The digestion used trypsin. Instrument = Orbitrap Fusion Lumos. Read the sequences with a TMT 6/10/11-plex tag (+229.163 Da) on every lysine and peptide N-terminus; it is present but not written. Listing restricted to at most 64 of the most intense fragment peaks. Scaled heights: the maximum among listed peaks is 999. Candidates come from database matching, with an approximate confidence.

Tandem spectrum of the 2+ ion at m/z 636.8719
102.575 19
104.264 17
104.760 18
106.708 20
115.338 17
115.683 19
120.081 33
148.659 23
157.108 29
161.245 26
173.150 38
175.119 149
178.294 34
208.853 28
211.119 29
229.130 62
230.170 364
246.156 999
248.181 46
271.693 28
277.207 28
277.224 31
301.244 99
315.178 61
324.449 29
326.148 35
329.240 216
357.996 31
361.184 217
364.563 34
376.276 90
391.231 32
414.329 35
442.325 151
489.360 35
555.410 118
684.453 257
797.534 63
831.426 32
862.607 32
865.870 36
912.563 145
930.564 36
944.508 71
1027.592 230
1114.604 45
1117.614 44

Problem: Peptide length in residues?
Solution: It has 9 residues.

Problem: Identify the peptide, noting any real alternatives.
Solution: VILEIDN(+0.98)AR
Conf.: 0.99

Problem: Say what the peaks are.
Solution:
- 157.108: y1-H2O+
- 175.119: y1+
- 229.130: y2-NH3+
- 230.170: whole tag
- 246.156: y2+
- 301.244: a1+
- 329.240: b1+
- 361.184: y3+
- 414.329: a2+
- 442.325: b2+
- 555.410: b3+
- 684.453: b4+
- 797.534: b5+
- 831.426: y7+
- 912.563: b6+
- 944.508: y8+
- 1027.592: b7+

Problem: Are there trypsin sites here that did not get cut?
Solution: Zero.

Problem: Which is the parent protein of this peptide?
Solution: Keratin 13 (KRT15, A0A8C0S9K8), residues 195 to 203.

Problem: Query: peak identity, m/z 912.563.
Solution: Identity of m/z 912.563: b6+ - the first 6 residues (VILEID), charge 1+.